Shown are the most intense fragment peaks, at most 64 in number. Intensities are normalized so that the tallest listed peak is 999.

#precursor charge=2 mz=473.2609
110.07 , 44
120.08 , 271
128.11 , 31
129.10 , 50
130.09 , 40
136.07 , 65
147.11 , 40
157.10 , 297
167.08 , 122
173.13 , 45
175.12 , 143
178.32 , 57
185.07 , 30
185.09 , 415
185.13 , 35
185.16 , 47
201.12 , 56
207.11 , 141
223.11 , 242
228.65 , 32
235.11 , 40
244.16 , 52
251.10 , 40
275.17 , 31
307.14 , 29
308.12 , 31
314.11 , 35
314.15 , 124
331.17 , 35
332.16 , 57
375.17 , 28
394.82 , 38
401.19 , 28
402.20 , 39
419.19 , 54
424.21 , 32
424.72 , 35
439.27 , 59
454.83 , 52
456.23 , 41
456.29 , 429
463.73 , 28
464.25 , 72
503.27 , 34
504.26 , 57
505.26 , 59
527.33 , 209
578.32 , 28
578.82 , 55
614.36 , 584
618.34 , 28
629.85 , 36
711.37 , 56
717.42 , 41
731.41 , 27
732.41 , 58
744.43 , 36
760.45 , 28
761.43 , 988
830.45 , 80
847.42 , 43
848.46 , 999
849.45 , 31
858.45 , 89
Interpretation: PSFSAPALR
P(correct): 99%
Other candidates: none found
Mods: none | Chemical formula: C43H68N12O12 | Monoisotopic mass: 944.5080 Da | Matched intensity: 72% | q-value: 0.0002 | Measured neutral mass: 944.507 Da
Labelled peaks:
imm. F	120.08
a2	157.10
b2-H2O	167.08
y1	175.12
b2	185.09
int(AL)	185.13
int(SF-CO)	207.11
y4++	228.65
int(SF)	235.11
b3-H2O	314.15
b3	332.16
b4-H2O	401.19
b4	419.19
y4-NH3	439.27
y4	456.29
precursor-H2O++	464.25
y5	527.33
y6	614.36
y7	761.43
y8-H2O	830.45
y8	848.46

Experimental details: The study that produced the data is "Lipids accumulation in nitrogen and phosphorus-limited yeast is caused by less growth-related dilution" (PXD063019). Organisms in this study: Yarrowia lipolytica and Rhodotorula toruloides. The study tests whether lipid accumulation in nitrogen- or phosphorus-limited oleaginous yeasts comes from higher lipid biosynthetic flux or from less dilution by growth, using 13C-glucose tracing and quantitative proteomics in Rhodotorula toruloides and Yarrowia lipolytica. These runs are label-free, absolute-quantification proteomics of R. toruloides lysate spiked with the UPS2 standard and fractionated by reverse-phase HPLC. Conditions of this sample: strain: IFO0880; material: cells; method: label-free data-dependent acquisition, Orbitrap Fusion Lumos. The peptides come from proteins digested with trypsin. Fragmented using HCD.